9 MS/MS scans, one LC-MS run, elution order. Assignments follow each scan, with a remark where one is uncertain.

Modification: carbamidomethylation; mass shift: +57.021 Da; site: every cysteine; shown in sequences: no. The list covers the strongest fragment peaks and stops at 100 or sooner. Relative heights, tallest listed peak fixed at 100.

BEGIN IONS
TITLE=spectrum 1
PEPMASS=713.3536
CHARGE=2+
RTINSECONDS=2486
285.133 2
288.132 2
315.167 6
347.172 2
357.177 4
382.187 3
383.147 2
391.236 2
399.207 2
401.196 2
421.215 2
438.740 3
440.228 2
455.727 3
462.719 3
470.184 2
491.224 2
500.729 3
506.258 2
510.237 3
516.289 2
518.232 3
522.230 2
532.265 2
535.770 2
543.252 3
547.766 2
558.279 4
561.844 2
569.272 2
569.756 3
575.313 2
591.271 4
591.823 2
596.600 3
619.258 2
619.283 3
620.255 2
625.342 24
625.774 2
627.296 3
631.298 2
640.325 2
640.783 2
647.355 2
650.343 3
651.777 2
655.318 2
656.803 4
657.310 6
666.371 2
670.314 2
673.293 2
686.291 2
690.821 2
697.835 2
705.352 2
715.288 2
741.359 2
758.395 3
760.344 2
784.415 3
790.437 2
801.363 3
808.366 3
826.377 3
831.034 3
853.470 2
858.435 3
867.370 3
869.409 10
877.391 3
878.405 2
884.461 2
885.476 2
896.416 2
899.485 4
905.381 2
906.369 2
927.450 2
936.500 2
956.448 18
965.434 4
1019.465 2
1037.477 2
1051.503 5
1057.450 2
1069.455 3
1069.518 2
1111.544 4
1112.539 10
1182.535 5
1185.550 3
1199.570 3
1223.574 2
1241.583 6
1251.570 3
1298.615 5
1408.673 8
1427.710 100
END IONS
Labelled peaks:
mz,ion
391.24,y3
625.34,y5
869.41,y7
956.45,y8
1069.52,y9
1241.58,y11
656.80,y12(2+)
357.18,b4
801.36,b8
518.23,b10(2+)
1182.54,b11
1051.50,y9-18
1223.57,y11-18
631.30,b12-18(2+)
382.19,internal PHF
657.31,y12(2+) M+1
Candidates, best first:
* LAGDLSEDPHFPK (very strong, 99%)
Modifications: none; Elemental formula: C64H96N16O21
Probable second peptide in the scan: KGEPMTLTCYVK (2+, m/z 713.86): b5 543.25, y4 569.27, y5 670.31, b8 858.44, y9 1112.54

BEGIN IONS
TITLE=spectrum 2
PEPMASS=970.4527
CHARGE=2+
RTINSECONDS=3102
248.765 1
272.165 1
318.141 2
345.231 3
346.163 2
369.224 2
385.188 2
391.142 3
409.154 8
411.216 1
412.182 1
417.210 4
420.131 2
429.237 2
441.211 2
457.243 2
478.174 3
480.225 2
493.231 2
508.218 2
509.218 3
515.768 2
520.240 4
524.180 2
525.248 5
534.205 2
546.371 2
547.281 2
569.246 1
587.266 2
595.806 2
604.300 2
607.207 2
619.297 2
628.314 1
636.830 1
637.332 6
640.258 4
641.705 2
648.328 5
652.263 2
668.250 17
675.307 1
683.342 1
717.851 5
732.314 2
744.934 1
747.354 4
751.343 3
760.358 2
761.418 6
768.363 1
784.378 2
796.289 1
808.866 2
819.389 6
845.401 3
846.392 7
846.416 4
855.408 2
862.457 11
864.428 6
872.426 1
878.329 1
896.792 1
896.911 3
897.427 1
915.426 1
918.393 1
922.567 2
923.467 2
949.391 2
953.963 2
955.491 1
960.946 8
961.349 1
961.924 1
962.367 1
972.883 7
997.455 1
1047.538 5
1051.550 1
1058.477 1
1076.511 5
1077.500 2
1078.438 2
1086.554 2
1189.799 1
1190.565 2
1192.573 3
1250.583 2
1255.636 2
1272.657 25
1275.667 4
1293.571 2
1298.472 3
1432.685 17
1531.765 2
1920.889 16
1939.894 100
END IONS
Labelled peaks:
mz,ion
345.23,y3
547.28,y5
648.33,y6
761.42,y7
862.46,y8
1047.54,y10
1272.66,y12
636.83,y12(2+)
1432.69,y13
1531.77,y14
846.39,y15(2+)
896.91,y16(2+)
409.15,b3
508.22,b4
668.25,b5
1078.44,b9
515.77,y10-17(2+)
1255.64,y12-17
628.31,y12-17(2+)
391.14,b3-18
480.23,a4
640.26,a5
961.92,parent-17(2+)
1939.89,parent
Candidates, best first:
* FTCVCPQGQTLTSDGLR (very strong, 99%)
Modifications: only the fixed ones; Elemental formula: C80H130N24O28S2

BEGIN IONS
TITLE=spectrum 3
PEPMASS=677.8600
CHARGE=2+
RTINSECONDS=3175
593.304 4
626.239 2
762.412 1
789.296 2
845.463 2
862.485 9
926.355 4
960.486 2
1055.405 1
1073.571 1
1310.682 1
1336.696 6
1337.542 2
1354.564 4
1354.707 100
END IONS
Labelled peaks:
mz,ion
593.30,y5
862.49,y7
762.41,b6
845.46,y7-17
960.49,y8-17
1073.57,y9-17
1354.71,parent
Candidates, best first:
* YTLDLRPSFSR (weak, 60%)
* other (weak, 40%)

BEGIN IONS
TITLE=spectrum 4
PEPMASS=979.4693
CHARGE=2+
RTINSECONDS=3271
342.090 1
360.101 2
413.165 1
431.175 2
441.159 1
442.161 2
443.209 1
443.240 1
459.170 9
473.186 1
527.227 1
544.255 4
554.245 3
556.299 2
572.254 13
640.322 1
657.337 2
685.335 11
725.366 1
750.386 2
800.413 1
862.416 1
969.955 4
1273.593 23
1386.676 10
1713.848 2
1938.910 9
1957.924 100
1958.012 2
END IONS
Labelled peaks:
mz,ion
725.37,y5
862.42,y6
1273.59,y10
1386.68,y11
750.39,y12(2+)
1713.85,y14
360.10,b3
459.17,b4
572.25,b5
685.34,b6
443.24,y3-18
342.09,b3-18
441.16,b4-18
554.25,b5-18
431.18,a4
544.26,a5
1957.92,parent
443.21,internal DDVI
Candidates, best first:
* EDDVILPGQEHTYQWK (strong, 90%)
Modifications: none; Elemental formula: C88H128N22O29

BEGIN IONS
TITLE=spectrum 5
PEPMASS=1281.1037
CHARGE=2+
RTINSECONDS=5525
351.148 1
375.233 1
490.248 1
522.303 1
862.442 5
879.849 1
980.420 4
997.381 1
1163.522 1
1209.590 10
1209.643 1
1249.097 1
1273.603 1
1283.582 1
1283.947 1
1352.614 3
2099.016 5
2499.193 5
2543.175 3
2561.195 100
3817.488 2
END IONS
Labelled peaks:
mz,ion
375.23,y3
522.30,y4
862.44,y7
1209.59,y10
2099.02,y18
980.42,b8
1352.61,b12
1249.10,parent-64(2+)
2561.20,parent
Candidates, best first:
* M[+15.9949]SLDPCLFSLATPSYPQDFSLR (strong, 90%)
Modifications: oxidation on M1; Elemental formula: C114H173N27O36S2

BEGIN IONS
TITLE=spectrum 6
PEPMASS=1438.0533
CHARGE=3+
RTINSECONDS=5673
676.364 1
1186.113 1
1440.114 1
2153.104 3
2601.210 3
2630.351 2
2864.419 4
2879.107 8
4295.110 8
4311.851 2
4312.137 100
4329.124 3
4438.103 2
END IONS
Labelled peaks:
mz,ion
676.36,y7
2153.10,y21
2630.35,y25
2601.21,b23
4312.14,parent
Candidates, best first:
* TTQFFKPGMPFDVSVYVTNPDQTPAVNVEVEVVGSQGTVK (weak, 60%)
* other (weak, 40%)

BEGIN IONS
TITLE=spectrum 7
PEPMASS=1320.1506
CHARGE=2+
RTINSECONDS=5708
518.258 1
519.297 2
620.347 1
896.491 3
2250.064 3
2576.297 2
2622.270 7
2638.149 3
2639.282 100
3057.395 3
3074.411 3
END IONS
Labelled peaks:
mz,ion
519.30,y4
620.35,y5
896.49,y7
518.26,b4
2639.28,parent
Candidates, best first:
* FQLEAFM[+15.9949]FQGGSSPSIYITCVLK (weak, 60%)
* other (weak, 40%)

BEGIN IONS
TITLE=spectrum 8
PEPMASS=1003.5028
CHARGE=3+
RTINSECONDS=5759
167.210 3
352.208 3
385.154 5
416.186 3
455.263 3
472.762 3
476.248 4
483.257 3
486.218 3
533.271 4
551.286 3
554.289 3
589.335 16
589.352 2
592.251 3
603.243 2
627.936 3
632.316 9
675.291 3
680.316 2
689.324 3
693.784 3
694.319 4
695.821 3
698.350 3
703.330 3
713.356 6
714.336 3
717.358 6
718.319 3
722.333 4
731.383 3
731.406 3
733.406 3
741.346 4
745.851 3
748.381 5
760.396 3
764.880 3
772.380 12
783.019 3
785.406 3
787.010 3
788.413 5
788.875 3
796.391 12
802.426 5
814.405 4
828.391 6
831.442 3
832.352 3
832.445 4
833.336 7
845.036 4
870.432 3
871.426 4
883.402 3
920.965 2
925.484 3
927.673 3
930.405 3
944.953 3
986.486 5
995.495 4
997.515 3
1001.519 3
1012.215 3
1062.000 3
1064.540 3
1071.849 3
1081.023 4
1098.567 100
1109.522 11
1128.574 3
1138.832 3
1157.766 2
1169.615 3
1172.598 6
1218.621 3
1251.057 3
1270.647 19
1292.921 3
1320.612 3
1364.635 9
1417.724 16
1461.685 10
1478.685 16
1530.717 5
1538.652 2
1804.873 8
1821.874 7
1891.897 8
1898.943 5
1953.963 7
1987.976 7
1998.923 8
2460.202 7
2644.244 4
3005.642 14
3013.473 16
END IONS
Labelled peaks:
mz,ion
632.32,y4
731.38,y5
788.41,y6
1001.52,y8
1098.57,y9
1169.62,y10
1270.65,y11
1417.72,y12
476.25,b4
589.34,b5
760.40,b7
831.44,b8
1109.52,b10
1320.61,b12
1478.69,b14
785.41,y14-18(2+)
1081.02,y19-17(2+)
814.41,b8-17
1821.87,b17-18
483.26,internal PNTGI
Candidates, best first:
* IFTNIGNAYDPNTGIFTAPVNGVYFFR (very strong, 99%)
Modifications: none; Elemental formula: C142H202N34O39

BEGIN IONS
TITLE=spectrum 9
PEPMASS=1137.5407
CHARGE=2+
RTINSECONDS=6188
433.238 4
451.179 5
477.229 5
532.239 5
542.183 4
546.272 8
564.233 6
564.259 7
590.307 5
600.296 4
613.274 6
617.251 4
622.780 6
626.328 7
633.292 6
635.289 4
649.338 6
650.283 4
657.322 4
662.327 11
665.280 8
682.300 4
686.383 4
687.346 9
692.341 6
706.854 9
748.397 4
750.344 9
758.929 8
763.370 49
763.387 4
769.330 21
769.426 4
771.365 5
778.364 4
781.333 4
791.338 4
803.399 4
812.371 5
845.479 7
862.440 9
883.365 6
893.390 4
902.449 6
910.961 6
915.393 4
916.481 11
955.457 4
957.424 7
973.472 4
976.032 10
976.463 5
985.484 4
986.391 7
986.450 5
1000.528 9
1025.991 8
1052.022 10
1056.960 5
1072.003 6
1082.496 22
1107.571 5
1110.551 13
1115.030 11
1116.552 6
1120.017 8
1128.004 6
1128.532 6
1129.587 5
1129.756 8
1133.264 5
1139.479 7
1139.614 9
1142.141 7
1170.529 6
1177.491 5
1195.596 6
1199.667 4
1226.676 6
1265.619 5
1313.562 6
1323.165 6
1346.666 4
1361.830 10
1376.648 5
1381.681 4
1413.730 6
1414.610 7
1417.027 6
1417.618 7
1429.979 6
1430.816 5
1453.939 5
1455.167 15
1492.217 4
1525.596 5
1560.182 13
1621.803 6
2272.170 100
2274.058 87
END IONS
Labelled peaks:
mz,ion
662.33,y5
763.37,y6
862.44,y7
1381.68,y12
477.23,b4
564.26,b5
778.36,b7
893.39,b8
1128.53,parent-18(2+)
2274.06,parent
Candidates, best first:
* DLTFSDVDSTSMLVTWDVSR (strong, 90%)
Modifications: none; Elemental formula: C98H152N24O36S

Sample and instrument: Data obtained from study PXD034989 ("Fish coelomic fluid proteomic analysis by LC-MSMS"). Proteins were digested with trypsin. Spectrometer: timsTOF Pro.